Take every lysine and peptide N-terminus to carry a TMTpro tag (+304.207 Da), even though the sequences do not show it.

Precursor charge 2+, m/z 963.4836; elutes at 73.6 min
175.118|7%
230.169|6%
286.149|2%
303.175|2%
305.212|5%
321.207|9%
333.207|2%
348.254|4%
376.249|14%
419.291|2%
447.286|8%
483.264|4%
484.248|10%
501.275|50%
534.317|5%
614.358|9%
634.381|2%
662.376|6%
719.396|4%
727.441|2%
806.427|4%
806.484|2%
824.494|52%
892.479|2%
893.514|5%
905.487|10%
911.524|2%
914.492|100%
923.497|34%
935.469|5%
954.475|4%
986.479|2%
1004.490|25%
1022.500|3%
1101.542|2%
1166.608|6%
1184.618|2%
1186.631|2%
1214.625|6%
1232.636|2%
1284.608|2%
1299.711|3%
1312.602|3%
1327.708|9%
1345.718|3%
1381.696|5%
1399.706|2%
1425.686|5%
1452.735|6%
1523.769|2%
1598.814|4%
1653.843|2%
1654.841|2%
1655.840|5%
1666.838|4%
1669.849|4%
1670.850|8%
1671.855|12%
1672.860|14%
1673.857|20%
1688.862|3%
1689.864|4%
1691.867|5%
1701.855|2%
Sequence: AASQGSES(+79.97)PLLPTQR
Confidence: very high, 99%
Other possibilities: none close
Modified residues: phosphorylation on S8
Molecular formula: C72[13C]7H134N21[15N]2O30P
Calculated monoisotopic mass: 1924.9580 Da
Explained intensity: 68%
Bonds covered: 13 of 14
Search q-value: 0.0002
Peak identities:
  175.118 y1+ +R
  303.175 y2+ +Q
  501.275 y4+ +PT
  614.358 y5+ +L
  727.441 y6+ +L
  824.494 y7+ +P
  376.249 b1+ +A
  447.286 b2+ +A
  534.317 b3+ +S
  662.376 b4+ +Q
  719.396 b5+ +G
  806.427 b6+ +S
  935.469 b7+ +E
  1312.602 b10+ +S(+79.97)PL
  1425.686 b11+ +L
  286.149 y2-NH3+
  483.264 y4-H2O+
  484.248 y4-NH3+
  806.484 y7-H2O+
  893.514 y8-H3PO4+
  1166.608 y11-H3PO4+
  1381.696 y13-H3PO4+
  1452.735 y14-H3PO4+
  1004.490 b8-H3PO4+
  1101.542 b9-H3PO4+
  1214.625 b10-H3PO4+
  1327.708 b11-H3PO4+
  348.254 a1+
  419.291 a2+
  634.381 a4+
  1284.608 a10+
  914.492 parent-H3PO4++
  954.475 parent-H2O++
  305.212 intact tag

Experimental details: Conditions of this sample: fraction: 5. The peptides come from proteins digested with trypsin. Acquired with HCD fragmentation.